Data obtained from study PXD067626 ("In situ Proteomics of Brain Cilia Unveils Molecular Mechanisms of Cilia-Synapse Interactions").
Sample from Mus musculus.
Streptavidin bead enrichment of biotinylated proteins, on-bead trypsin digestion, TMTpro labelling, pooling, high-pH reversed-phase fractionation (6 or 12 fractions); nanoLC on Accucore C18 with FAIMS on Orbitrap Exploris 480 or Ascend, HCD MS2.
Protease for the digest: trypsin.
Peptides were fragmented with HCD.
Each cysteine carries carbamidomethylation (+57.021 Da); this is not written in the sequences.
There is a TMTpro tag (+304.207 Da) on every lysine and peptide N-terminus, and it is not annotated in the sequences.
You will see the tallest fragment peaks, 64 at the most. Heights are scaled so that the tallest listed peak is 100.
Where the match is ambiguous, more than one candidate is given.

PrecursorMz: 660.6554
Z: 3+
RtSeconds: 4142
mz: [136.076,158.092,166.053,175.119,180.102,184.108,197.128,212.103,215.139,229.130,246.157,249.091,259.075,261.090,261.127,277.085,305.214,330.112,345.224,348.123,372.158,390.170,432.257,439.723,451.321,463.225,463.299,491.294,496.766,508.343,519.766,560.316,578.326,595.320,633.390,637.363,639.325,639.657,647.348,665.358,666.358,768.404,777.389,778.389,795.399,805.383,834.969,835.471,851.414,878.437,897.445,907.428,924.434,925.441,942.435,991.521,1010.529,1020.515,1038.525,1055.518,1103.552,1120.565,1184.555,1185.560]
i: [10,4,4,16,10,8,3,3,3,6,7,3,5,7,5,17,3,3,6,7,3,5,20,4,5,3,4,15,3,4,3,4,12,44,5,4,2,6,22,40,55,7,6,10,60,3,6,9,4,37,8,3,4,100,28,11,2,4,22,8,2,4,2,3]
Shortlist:
#1 WSSMEIM(ox)EAYSVAR (almost certain)
Intensity explained: 87%
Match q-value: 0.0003
Protein match: Voltage-gated potassium channel subunit beta-2 (Kcnab2, P62482)
Taxon: Mus musculus
Neutral mass: 1978.944 Da
Residues the ladder does not order: none
Interpreted peaks: y1 at 175.119, y2 at 246.157, y3 at 345.224, y4 at 432.257, y5 at 595.320, y6 at 666.358, y7 at 795.399, y8 at 942.435, y9 at 1055.518, y10 at 1184.555, b1 at 491.294, b2 at 578.326, b3 at 665.358, b5 at 925.441, b6 at 1038.525, b7 at 1185.560, y1-NH3 at 158.092, y2-NH3 at 229.130, y7-H2O at 777.389, y8-CH4SO at 878.437, y9-CH4SO at 991.521, y10-CH4SO at 1120.565, b2-H2O at 560.316, b3-H2O at 647.348, b4-H2O at 778.389, b5-H2O at 907.428, b6-H2O at 1020.515, a1 at 463.299, a3 at 637.363, a5 at 897.445, a6 at 1010.529, parent-CH4SO³⁺ at 639.325, internal-M(ox)E-CO at 249.091, internal-M(ox)E-H2O at 259.075, internal-ME at 261.090, internal-IM(ox) at 261.127, internal-M(ox)E at 277.085, internal-SME-H2O at 330.112, internal-SME at 348.123, internal-EIM(ox)-H2O at 372.158, internal-EIM(ox) at 390.170, imm(Y) at 136.076, intact tag at 305.214